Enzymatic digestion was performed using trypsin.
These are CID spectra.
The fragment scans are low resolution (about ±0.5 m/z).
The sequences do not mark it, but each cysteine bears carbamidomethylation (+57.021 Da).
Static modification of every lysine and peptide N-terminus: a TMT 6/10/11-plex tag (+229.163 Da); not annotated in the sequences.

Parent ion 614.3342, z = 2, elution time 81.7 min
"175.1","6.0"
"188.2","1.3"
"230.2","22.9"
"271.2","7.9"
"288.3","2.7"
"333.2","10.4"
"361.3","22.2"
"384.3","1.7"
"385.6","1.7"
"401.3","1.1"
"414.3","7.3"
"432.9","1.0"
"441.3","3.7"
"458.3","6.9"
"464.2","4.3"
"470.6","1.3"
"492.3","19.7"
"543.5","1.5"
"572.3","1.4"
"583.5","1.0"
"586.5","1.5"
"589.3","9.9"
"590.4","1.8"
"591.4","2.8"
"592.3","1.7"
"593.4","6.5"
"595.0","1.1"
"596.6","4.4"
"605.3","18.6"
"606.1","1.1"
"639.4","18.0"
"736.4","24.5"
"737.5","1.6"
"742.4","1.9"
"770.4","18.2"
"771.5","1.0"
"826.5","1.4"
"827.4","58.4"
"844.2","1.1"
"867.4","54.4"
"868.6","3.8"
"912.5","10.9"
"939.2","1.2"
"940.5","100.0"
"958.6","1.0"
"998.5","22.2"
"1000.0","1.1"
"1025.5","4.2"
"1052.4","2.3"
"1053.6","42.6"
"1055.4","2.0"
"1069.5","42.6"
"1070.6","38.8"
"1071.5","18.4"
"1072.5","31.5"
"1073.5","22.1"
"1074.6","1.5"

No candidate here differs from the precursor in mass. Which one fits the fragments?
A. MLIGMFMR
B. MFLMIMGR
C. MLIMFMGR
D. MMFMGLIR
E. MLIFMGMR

Option D: MMFMGLIR.

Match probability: 99%
Identified fragments:
  175.1 y1 +R
  288.3 y2 +I
  401.3 y3 +L
  458.3 y4 +G
  589.3 y5 +M
  736.4 y6 +F
  867.4 y7 +M
  361.3 b1 +M
  492.3 b2 +M
  639.4 b3 +F
  770.4 b4 +M
  827.4 b5 +G
  940.5 b6 +L
  1053.6 b7 +I
  271.2 y2-NH3
  441.3 y4-NH3
  333.2 a1
  464.2 a2
  912.5 a6
  1025.5 a7
  605.3 prec-H2O^2
  590.4 y5 iso1
  737.5 y6 iso1
  771.5 b4 iso1
  868.6 y7 iso1